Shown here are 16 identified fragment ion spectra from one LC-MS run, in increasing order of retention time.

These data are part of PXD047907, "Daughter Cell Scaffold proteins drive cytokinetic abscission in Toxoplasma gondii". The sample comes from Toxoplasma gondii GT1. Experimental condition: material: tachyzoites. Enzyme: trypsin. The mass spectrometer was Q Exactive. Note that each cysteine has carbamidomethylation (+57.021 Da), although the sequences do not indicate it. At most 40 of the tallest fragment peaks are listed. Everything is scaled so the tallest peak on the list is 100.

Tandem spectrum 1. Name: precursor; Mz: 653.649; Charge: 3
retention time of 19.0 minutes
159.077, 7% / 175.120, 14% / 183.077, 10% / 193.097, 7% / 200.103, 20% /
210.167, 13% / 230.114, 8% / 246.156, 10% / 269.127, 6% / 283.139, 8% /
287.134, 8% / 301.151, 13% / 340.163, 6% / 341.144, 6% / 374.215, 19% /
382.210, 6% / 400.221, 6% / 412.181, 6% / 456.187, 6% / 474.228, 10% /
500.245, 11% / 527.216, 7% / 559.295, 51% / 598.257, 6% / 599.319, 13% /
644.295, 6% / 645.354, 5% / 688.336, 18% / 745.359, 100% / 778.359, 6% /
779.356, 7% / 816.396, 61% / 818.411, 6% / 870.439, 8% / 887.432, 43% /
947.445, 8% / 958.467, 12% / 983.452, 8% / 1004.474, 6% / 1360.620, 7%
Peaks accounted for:
ion	m/z
y1 +R	175.120
y2 +A	246.156
y4 +GA	374.215
y6 +GQ	559.295
y7 +E	688.336
y8 +G	745.359
y9 +A	816.396
y10 +A	887.432
y11 +A	958.467
y17	1360.620
b2 +AQ	200.103
b3 +S	287.134
b6 +AAA	500.245
b7 +V	599.319
b2-NH3	183.077
b3-H2O	269.127
b4-H2O	340.163
b4-NH3	341.144
b5-NH3	412.181
b13-H2O	983.452
SA internal	159.077
SAA internal	230.114
SAAA internal	301.151
Possible identities: {"AQSAAAVGGSGGSAAAGEGQGAAR": "confident, 99%"}
Elemental formula: C76H127N29O32 | Calculated mass: 1957.9202 Da | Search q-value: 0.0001 | Stretches of unproven order: A1-Q2, G8-S13, G19-Q20, G21-A22

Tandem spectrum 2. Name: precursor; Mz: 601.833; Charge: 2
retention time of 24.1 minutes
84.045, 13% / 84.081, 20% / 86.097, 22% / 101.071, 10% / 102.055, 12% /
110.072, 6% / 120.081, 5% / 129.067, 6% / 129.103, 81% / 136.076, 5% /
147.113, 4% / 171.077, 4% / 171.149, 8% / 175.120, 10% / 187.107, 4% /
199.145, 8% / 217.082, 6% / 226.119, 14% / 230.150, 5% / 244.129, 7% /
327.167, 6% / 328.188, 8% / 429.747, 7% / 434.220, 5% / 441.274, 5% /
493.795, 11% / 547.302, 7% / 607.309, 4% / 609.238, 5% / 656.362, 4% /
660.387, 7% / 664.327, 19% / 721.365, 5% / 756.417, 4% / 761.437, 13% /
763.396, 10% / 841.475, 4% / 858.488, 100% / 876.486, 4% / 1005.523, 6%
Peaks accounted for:
ion	m/z
y1 +R	175.120
y3 +CV	434.220
y4 +I	547.302
y5 +L	660.387
y6 +T	761.437
y7 +P	858.488
y7++	429.747
y8++ +K	493.795
b2 +TD	217.082
b6	656.362
b3-H2O	327.167
DK internal	244.129
K-NH3 immonium	84.081
L/I immonium	86.097
Possible identities: {"TDKPTLICVR": "confident, 99%"}
Elemental formula: C51H91N15O16S | Calculated mass: 1201.6489 Da | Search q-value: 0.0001 | Stretches of unproven order: T1-D2, C8-V9
Further peaks fit a co-eluting peptide: VVELVGGGSASTK [z=2] - y1 147.113, b2 199.145, b3 328.188, b4 441.274, y7 607.309, y8 664.327, y9 763.396, y11 1005.523

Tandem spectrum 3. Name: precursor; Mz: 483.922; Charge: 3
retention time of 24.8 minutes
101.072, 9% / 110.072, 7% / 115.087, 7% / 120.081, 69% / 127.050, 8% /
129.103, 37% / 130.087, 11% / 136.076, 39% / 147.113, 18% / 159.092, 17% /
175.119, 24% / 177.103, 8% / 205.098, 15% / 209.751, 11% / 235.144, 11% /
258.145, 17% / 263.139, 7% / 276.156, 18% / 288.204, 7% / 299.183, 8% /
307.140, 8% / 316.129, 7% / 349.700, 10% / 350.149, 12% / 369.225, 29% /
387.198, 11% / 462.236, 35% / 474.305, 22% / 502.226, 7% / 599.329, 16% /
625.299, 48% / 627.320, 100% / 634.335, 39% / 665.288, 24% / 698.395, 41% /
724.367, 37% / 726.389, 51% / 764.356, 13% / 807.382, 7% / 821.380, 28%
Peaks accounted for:
ion	m/z
y1 +K	147.113
y2 +E	276.156
y3 +W	462.236
y4 +Y	625.299
y5 +V	724.367
b3 +AAR	299.183
b7	627.320
b8 +V	726.389
y1-H2O	129.103
y1-NH3	130.087
y2-H2O	258.145
a2	115.087
a7	599.329
a8	698.395
VY-CO internal	235.144
VY internal	263.139
WE internal	316.129
YW internal	350.149
Y immonium	136.076
W immonium	159.092
Possible identities: {"AARPSSGVVYWEK": "confident, 99%"}
Elemental formula: C66H100N18O19 | Calculated mass: 1448.7412 Da | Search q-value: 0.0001 | Stretches of unproven order: A1-R3, P4-G7

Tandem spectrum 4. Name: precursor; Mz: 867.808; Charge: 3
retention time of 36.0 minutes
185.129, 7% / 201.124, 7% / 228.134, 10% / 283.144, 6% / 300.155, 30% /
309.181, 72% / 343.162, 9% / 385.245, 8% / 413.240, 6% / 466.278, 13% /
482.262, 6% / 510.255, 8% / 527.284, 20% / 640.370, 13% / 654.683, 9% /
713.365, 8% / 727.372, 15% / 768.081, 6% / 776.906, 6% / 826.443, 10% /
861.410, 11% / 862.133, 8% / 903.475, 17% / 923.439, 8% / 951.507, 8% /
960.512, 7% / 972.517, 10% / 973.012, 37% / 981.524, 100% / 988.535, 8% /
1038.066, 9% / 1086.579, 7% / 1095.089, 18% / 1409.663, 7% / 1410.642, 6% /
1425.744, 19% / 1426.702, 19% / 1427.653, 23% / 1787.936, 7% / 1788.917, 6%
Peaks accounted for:
ion	m/z
y13++	727.372
y14++ +V	776.906
y15++ +V	826.443
y18++ +PNV	981.524
y19++ +L	1038.066
y20++ +N	1095.089
b2 +AL	185.129
b3 +D	300.155
b4 +I	413.240
b5 +N	527.284
b6 +L	640.370
y18-H2O++	972.517
y18-NH3++	973.012
y20-NH3++	1086.579
b5-NH3	510.255
a4	385.245
precursor-NH3+++	862.133
IN internal	228.134
DIN internal	343.162
Possible identities: {"ALDINLPNVVVPSAGRPSNNQNRR": "probable, 90%"}
Elemental formula: C109H185N39O35 | Calculated mass: 2600.3895 Da | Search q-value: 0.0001 | Stretches of unproven order: A1-L2, P7-V9, P12-R24

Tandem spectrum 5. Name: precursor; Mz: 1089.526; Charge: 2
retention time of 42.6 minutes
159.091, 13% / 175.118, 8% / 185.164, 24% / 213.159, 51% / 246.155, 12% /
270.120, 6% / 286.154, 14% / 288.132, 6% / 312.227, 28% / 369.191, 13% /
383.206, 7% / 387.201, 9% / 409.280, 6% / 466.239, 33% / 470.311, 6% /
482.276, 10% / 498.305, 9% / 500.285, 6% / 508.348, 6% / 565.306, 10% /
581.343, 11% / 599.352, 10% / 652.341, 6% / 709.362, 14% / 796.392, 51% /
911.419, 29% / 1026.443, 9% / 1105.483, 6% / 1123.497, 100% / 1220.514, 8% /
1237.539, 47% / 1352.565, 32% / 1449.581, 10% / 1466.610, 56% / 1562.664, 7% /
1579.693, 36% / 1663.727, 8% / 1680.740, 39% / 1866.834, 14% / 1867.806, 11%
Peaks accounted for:
ion	m/z
y1 +R	175.118
y2 +A	246.155
y4 +GY	466.239
y5 +V	565.306
y6 +S	652.341
y7 +G	709.362
y8 +S	796.392
y9 +D	911.419
y10 +D	1026.443
y11 +P	1123.497
y12 +N	1237.539
y13 +D	1352.565
y14 +N	1466.610
y15 +L	1579.693
y16 +T	1680.740
y17 +W	1866.834
b2 +VI	213.159
b3 +V	312.227
b4 +W	498.305
b5 +T	599.352
y11-H2O	1105.483
y12-NH3	1220.514
y14-NH3	1449.581
y15-NH3	1562.664
y16-NH3	1663.727
b5-H2O	581.343
a2	185.164
a4	470.311
VW internal	286.154
WT internal	288.132
VWT-H2O internal	369.191
VWT internal	387.201
IVWT internal	500.285
W immonium	159.091
Possible identities: {"VIVWTLNDNPDDSGSVGYAR": "confident, 99%"}
Elemental formula: C95H144N26O33 | Calculated mass: 2177.0389 Da | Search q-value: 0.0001 | Stretches of unproven order: V1-I2, G17-Y18

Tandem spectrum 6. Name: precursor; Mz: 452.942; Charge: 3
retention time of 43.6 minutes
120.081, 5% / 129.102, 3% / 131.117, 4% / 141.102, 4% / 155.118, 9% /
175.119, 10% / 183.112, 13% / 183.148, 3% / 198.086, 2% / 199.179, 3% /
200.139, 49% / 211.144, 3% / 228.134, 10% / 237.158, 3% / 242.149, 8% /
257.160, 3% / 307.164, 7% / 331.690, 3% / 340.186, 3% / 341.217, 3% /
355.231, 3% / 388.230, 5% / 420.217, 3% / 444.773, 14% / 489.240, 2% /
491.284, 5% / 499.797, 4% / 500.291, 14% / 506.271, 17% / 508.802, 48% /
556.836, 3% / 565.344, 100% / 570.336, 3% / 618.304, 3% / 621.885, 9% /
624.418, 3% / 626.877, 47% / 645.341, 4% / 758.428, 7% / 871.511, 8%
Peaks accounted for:
ion	m/z
y1 +R	175.119
y4 +PFS	506.271
y5++ +R	331.690
y6++ +L	388.230
y7++ +L	444.773
y8++ +Q	508.802
y9++ +L	565.344
y10++ +L	621.885
b2 +NL	228.134
b3 +L	341.217
y4-NH3	489.240
y5-NH3	645.341
y6-NH3	758.428
y7-NH3	871.511
y8-H2O++	499.797
y8-NH3++	500.291
y9-NH3++	556.836
a2	200.139
LQ internal	242.149
LLQ internal	355.231
F immonium	120.081
Possible identities: {"NLLQLLRPFSR": "confident, 99%"}
Elemental formula: C62H105N19O15 | Calculated mass: 1355.8038 Da | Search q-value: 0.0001 | Stretches of unproven order: P8-S10

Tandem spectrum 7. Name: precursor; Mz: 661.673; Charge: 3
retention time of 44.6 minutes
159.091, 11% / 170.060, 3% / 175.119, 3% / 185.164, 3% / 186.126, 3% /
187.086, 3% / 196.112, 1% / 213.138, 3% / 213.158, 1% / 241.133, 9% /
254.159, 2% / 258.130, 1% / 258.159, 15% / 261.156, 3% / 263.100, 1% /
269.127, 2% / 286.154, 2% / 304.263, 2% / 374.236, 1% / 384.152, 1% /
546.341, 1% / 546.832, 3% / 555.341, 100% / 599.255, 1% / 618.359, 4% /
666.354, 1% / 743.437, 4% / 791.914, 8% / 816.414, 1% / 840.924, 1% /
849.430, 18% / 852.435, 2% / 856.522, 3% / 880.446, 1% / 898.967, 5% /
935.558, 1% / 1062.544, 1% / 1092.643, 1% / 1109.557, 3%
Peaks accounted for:
ion	m/z
y1 +R	175.119
y7	743.437
y8 +L	856.522
y10++ +PR	555.341
y14++	791.914
y15++ +D	849.430
y16++ +V	898.967
b2 +WV	286.154
y10-NH3	1092.643
y10-H2O++	546.341
y10-NH3++	546.832
y15-NH3++	840.924
a2	258.159
PR internal	254.159
W immonium	159.091
Possible identities: {"WVDGWDDPRLPTLSGLR": "probable, 90%"}
Elemental formula: C90H135N25O26 | Calculated mass: 1982.0010 Da | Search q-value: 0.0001 | Stretches of unproven order: G4-D7, P8-R9, P11-L16

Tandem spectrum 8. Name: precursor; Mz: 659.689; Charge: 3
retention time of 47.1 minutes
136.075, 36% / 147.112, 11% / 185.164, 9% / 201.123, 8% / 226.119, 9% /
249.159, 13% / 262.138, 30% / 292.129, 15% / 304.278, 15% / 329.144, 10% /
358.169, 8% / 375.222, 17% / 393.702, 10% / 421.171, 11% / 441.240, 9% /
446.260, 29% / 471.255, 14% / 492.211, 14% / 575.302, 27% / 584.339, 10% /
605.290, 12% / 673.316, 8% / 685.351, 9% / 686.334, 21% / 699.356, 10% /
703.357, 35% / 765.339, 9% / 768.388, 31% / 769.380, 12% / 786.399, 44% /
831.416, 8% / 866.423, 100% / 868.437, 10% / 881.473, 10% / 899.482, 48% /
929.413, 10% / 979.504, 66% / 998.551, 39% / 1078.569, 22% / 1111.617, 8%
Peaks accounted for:
ion	m/z
y1 +K	147.112
y2 +D	262.138
y3 +I	375.222
y4 +A	446.260
y5 +E	575.302
y6 +Q	703.357
y7 +Y	866.423
y8 +L	979.504
y9 +V	1078.569
b3 +NKD	358.169
b4 +I	471.255
b5 +I	584.339
b6 +D	699.356
b7 +S	786.399
b7++	393.702
b8 +L	899.482
b9 +V	998.551
b10 +L	1111.617
y6-H2O	685.351
y6-NH3	686.334
b2-NH3	226.119
b7-H2O	768.388
b7-NH3	769.380
b8-H2O	881.473
b8-H2O++	441.240
SL internal	201.123
YQ internal	292.129
QEA internal	329.144
YQE internal	421.171
YQEA internal	492.211
Y immonium	136.075
Possible identities: {"NKDIIDSLVLYQEAIDK": "confident, 99%"}
Elemental formula: C88H145N21O30 | Calculated mass: 1976.0466 Da | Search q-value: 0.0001 | Stretches of unproven order: N1-D3

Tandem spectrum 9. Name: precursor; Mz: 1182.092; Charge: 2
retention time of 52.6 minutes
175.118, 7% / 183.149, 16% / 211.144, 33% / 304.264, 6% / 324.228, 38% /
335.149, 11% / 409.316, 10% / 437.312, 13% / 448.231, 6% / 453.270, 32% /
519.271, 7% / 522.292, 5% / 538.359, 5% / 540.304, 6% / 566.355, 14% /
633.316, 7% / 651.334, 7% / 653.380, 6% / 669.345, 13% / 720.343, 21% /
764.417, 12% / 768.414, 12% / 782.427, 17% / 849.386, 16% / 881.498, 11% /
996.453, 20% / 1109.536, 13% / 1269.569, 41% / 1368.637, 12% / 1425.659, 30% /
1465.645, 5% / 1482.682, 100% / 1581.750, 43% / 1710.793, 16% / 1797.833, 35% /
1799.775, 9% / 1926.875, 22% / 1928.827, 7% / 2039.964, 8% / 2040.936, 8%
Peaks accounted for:
ion	m/z
y1 +R	175.118
y2 +C	335.149
y3 +I	448.231
y4 +A	519.271
y5 +N	633.316
y6 +S	720.343
y7 +E	849.386
y8 +F	996.453
y9 +L	1109.536
y10 +C	1269.569
y11 +V	1368.637
y12 +G	1425.659
y13 +G	1482.682
y14 +V	1581.750
y15 +E	1710.793
y16 +S	1797.833
y17 +E	1926.875
y18 +L	2039.964
b2 +LP	211.144
b3 +L	324.228
b4 +L	437.312
b5 +E	566.355
b6 +S	653.380
b7 +E	782.427
b8 +V	881.498
y13-NH3	1465.645
b7-H2O	764.417
a2	183.149
a4	409.316
a5	538.359
PLLE internal	453.270
PLLES internal	540.304
PLLESE internal	669.345
Possible identities: {"LPLLESEVGGVCLFESNAICR": "confident, 99%"}
Elemental formula: C102H167N27O33S2 | Calculated mass: 2362.1661 Da | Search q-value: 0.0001 | Stretches of unproven order: L1-P2

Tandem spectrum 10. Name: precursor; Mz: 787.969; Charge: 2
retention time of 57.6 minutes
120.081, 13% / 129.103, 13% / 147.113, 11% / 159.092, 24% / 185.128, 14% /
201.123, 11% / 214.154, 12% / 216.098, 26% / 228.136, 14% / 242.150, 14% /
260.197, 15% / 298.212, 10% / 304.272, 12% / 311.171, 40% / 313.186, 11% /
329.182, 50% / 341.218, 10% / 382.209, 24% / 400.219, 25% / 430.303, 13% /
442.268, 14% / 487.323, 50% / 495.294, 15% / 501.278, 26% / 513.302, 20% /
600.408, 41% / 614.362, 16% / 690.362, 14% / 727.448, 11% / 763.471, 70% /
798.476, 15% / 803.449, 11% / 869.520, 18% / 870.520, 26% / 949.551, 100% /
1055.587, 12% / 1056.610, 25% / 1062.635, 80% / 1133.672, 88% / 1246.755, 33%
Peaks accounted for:
ion	m/z
y1 +K	147.113
y2 +L	260.197
y4 +GL	430.303
y5 +G	487.323
y6 +I	600.408
y7 +Y	763.471
y8 +W	949.551
y9 +L	1062.635
y10 +A	1133.672
y11 +L	1246.755
b2 +LS	201.123
b3 +Q	329.182
b4 +L	442.268
b5 +A	513.302
y1-H2O	129.103
b3-H2O	311.171
b5-H2O	495.294
LA internal	185.128
QL-CO internal	214.154
SQ internal	216.098
IGG internal	228.136
QL internal	242.150
LAL internal	298.212
QLA internal	313.186
IGGL internal	341.218
SQLA internal	400.219
W immonium	159.092
Possible identities: {"LSQLALWYIGGLLK": "confident, 99%"}
Elemental formula: C77H123N17O18 | Calculated mass: 1573.9232 Da | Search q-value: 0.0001 | Stretches of unproven order: L1-S2, G11-L12
Further peaks fit a co-eluting peptide: MLSWWAALLPQTR [z=2] - y4 501.278, y5 614.362, y6 727.448, y8 869.520

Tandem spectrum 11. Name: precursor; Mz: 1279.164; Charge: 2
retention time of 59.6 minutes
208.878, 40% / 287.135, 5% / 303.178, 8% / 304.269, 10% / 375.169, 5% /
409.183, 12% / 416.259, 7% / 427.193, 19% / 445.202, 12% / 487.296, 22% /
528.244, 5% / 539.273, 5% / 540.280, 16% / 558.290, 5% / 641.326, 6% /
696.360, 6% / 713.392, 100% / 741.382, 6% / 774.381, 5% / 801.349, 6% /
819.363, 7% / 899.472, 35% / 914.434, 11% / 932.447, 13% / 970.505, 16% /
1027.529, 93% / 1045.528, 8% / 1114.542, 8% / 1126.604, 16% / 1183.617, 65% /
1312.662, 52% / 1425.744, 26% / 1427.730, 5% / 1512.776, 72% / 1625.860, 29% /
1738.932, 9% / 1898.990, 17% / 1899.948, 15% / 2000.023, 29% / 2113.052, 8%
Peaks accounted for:
ion	m/z
y2 +QR	303.178
y3 +L	416.259
y4 +A	487.296
y6 +PE	713.392
y7 +W	899.472
y8 +A	970.505
y9 +G	1027.529
y10 +V	1126.604
y11 +G	1183.617
y12 +E	1312.662
y13 +L	1425.744
y14 +S	1512.776
y15 +L	1625.860
y16 +L	1738.932
y17 +C	1898.990
y18 +T	2000.023
b4	287.135
b6 +SA	445.202
b7 +I	558.290
b9 +TC	819.363
b10 +L	932.447
b11 +L	1045.528
y6-NH3	696.360
b6-H2O	427.193
b7-H2O	540.280
b8-H2O	641.326
b9-H2O	801.349
b10-H2O	914.434
b12-H2O	1114.542
ITC internal	375.169
Possible identities: {"SAAGSAITCLLSLEGVGAWPEALQR": "confident, 99%"}
Elemental formula: C111H181N31O36S | Calculated mass: 2556.3006 Da | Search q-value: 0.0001 | Stretches of unproven order: S1-G4, S5-A6, P20-E21, Q24-R25

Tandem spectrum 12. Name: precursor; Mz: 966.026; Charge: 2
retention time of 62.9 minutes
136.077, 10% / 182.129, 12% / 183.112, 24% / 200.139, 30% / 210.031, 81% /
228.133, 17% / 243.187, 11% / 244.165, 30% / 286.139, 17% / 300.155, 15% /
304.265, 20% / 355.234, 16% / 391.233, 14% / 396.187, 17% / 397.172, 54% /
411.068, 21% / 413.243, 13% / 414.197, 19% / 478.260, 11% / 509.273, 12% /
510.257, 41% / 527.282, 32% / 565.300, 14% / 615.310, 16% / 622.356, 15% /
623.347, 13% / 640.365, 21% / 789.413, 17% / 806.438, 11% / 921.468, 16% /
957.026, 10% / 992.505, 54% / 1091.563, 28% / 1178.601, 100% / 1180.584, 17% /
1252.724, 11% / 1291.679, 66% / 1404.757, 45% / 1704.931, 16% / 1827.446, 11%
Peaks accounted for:
ion	m/z
y2 +PK	244.165
y3 +F	391.233
y4 +S	478.260
y5 +S	565.300
y7 +QL	806.438
y8 +D	921.468
y9 +A	992.505
y10 +V	1091.563
y11 +S	1178.601
y12 +I	1291.679
y13 +L	1404.757
b2 +QV	228.133
b4 +AD	414.197
b5 +L	527.282
b6 +L	640.365
y7-NH3	789.413
b4-H2O	396.187
b4-NH3	397.172
b5-H2O	509.273
b5-NH3	510.257
b6-H2O	622.356
b6-NH3	623.347
a2	200.139
precursor-H2O++	957.026
VAD internal	286.139
ADL internal	300.155
Possible identities: {"QVADLLISVADQLSSFPK": "confident, 99%"}
Elemental formula: C87H143N21O28 | Calculated mass: 1930.0411 Da | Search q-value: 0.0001 | Stretches of unproven order: Q1-V2, A3-D4, Q12-L13, P17-K18

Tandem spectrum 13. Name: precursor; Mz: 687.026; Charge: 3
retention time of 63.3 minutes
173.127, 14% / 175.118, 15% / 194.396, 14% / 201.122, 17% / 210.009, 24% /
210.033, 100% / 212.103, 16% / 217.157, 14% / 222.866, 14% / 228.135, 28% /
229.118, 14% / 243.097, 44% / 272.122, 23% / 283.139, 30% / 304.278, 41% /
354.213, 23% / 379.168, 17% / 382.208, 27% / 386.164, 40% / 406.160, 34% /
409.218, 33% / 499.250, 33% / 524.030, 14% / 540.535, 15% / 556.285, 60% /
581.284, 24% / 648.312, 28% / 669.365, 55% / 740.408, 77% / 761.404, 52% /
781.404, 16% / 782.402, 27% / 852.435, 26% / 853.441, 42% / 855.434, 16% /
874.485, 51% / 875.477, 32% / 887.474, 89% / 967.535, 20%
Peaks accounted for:
ion	m/z
y1 +R	175.118
y3 +FS	409.218
y4 +F	556.285
y5 +L	669.365
y6 +A	740.408
y7 +F	887.474
b3 +GGP	212.103
b4 +A	283.139
b5 +V	382.208
a5	354.213
Possible identities: {"GGPAVASFPSTSLFALFFSR": "probable, 90%"}
Elemental formula: C98H143N23O26 | Calculated mass: 2058.0575 Da | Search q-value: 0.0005 | Stretches of unproven order: G1-P3, A6-L13, F18-S19

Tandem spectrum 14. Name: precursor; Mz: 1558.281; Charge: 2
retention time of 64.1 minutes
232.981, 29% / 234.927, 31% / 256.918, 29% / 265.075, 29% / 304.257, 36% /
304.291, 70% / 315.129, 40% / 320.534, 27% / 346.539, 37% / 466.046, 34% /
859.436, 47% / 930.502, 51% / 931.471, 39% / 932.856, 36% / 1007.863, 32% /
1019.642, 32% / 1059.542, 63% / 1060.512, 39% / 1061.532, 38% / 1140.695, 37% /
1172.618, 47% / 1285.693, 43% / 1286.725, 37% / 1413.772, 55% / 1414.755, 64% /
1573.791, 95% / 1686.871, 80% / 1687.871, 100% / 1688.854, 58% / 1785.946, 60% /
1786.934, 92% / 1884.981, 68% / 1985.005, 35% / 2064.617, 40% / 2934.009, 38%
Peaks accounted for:
ion	m/z
y8	930.502
y9 +E	1059.542
y10 +L	1172.618
y11 +L	1285.693
y13 +GA	1413.772
y14 +C	1573.791
y15 +L	1686.871
y16 +V	1785.946
b3 +AQD	315.129
y15 isotope	1687.871
y16 isotope	1786.934
Possible identities: {"AQDVEAGDGTTSVVVLCGALLEASQQLLDR": "probable, 90%"}
Elemental formula: C130H219N37O49S | Calculated mass: 3114.5503 Da | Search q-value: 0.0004 | Stretches of unproven order: A1-D3, V4-V14, G18-A19, A23-R30

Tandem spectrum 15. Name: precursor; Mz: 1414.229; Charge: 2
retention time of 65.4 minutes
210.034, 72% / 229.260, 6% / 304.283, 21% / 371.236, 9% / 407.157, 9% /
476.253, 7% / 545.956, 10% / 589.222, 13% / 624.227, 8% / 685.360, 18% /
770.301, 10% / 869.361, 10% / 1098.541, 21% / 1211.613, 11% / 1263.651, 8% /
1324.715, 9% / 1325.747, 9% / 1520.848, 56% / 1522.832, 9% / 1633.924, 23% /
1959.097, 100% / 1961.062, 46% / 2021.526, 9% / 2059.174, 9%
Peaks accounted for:
ion	m/z
y3 +PVR	371.236
y6 +NAE	685.360
y11	1098.541
y13 +LL	1324.715
y15 +PV	1520.848
y16 +L	1633.924
y19 +PEV	1959.097
b6	770.301
b7 +V	869.361
b5-H2O	589.222
QDY internal	407.157
Possible identities: {"ESFQDYVPEVLPVLLGGLADNAEPVR": "probable, 90%"}
Elemental formula: C128H199N31O41 | Calculated mass: 2826.4440 Da | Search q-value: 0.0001 | Stretches of unproven order: E1-Y6, P8-V10, P12-V13, G16-D20, N21-E23, P24-R26

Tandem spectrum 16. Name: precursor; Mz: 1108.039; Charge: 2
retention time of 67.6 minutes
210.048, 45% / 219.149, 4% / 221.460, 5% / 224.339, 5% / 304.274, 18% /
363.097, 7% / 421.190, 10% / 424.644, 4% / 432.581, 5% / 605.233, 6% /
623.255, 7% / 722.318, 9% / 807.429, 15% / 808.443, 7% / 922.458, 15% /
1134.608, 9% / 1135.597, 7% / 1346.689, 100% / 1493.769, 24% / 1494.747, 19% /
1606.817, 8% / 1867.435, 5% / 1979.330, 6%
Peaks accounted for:
ion	m/z
y7	807.429
y8 +D	922.458
y10 +LV	1134.608
y12 +PD	1346.689
y13 +F	1493.769
y14 +L	1606.817
b6	722.318
a2	219.149
SDC internal	363.097
CLF internal	421.190
Possible identities: {"VFSDCLFPDLVDAFTEAIR": "probable, 90%"}
Elemental formula: C101H151N23O31S | Calculated mass: 2214.0667 Da | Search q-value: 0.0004 | Stretches of unproven order: V1-C5, P8-D9, L10-V11, A13-R19